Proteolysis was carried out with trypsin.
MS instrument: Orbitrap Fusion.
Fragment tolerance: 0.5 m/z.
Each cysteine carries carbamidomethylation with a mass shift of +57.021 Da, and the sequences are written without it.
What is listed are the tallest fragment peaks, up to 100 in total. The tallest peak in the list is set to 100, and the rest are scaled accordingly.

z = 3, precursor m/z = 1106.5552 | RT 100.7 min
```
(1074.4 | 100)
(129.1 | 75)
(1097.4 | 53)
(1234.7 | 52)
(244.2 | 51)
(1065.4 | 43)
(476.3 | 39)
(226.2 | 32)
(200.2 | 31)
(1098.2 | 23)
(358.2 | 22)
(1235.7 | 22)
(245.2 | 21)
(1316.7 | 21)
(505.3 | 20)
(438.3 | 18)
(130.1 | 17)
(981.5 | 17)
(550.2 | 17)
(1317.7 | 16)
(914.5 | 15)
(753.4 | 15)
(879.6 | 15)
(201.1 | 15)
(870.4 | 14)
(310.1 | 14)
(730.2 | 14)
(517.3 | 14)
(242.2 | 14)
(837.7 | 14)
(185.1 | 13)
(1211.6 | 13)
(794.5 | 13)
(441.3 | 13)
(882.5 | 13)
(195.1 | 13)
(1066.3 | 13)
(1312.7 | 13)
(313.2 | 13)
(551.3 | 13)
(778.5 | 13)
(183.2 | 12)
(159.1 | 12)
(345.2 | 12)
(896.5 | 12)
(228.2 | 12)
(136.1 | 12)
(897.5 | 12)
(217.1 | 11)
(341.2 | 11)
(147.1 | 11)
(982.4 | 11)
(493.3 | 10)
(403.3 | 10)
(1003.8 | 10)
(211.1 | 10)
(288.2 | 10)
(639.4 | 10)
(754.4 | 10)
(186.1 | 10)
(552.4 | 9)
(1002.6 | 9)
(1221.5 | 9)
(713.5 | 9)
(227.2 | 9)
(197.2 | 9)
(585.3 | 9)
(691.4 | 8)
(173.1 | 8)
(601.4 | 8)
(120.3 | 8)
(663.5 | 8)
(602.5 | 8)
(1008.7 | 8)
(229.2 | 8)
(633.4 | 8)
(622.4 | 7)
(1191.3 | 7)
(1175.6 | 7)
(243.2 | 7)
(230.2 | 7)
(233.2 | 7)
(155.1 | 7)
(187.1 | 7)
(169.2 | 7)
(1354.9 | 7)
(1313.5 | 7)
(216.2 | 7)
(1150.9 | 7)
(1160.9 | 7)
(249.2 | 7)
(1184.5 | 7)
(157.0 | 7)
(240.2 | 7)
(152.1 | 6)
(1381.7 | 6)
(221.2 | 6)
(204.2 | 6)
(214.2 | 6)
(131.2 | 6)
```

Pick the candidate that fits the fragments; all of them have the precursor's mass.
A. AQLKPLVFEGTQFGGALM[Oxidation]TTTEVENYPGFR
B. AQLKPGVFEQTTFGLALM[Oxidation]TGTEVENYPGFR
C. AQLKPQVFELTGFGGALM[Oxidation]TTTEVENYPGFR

Answer: A
Count of matched b and y ions: 17 for A, 13 for B and 15 for C.

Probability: 99%
Assigned peaks:
476.3 → y4
639.4 → y5
753.4 → y6
882.5 → y7
981.5 → y8
1211.6 → y10
837.7 → y14++
200.2 → b2
313.2 → b3
441.3 → b4
221.2 → b4++
622.4 → y5-NH3
1381.7 → y25-H2O++
183.2 → b2-NH3
633.4 → b6-H2O
1008.7 → b9-H2O
778.5 → b15-H2O++
879.6 → b17++ or b8-H2O
1003.8 → b19++ or y18++
1312.7 → y11 or b12
120.3 → imm. F
136.1 → imm. Y
982.4 → y8 M+1